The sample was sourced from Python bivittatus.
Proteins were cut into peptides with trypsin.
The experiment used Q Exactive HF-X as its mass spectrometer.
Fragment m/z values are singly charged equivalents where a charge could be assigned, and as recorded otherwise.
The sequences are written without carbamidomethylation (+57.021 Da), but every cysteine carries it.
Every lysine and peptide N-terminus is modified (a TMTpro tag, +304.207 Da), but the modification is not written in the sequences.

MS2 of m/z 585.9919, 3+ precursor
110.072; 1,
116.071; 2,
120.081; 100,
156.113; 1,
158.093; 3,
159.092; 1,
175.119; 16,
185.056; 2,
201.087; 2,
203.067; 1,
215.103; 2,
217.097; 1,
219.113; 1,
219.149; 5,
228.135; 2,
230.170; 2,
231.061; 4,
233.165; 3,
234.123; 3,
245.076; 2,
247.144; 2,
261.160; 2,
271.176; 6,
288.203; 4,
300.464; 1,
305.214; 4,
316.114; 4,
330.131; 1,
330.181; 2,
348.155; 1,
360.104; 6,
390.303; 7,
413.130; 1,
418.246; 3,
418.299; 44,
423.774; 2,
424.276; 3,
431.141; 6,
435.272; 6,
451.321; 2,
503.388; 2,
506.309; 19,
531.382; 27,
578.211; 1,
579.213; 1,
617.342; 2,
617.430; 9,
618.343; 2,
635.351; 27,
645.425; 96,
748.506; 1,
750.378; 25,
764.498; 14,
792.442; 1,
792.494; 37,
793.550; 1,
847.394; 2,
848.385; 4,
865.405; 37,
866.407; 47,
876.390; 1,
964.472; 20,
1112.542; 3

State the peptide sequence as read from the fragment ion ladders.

A neutral mass of 1754.954 Da follows from the precursor at m/z 585.9919 with charge 3+.

Beginning at water plus a proton (19.018), read the y ions from the C-terminus:
y1 175.119: +156.101 = R
y2 288.203: +113.084 = L/I
y3 435.272: +147.069 = F
y4 506.309: +71.037 = A
y5 635.351: +129.042 = E
y6 750.378: +115.027 = D
y7 865.405: +115.027 = D
y8 964.472: +99.067 = V
Subtracting the last y ion from MH+: 791.49 = a stretch that the mass alone does not identify

Here is the b series, read from the N-terminus and starting from a proton (1.007):
b1 418.299: +417.292 = L/I with the terminal +304.21
b2 531.382: +113.083 = L/I
b3 645.425: +114.043 = N
b4 792.494: +147.069 = F

The matching sequence is LLNFVDDEAFIR, which has a calculated mass of 1754.953 Da. Note that the steps do not separate L from I.

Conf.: firm
Ions assigned: immonium F (120.081); b3 (645.425); b1 (418.299); y7 (865.405); b4 (792.494); b2 (531.382); y5 (635.351); y6 (750.378); y8 (964.472); y4 (506.309); y1 (175.119); a4 (764.498); a3 (617.430); a1 (390.303); y3 (435.272); y2-NH3 (271.176); internal DDEA (431.141); internal DDE (360.104); internal FV-CO (219.149); tag ion (305.214); internal DD (231.061); y2 (288.203); y7-NH3 (848.385); internal DEA (316.114); y3-NH3 (418.246); y1-NH3 (158.093); internal FI-CO (233.165); internal DE (245.076); internal FI (261.160); y7-H2O (847.394); internal LN (228.135); y5-H2O (617.342); internal VD (215.103); internal FV (247.144); a2 (503.388); internal EA (201.087); internal AF (219.113); internal DD-CO (203.067); internal EAF (348.155); internal VDD (330.131)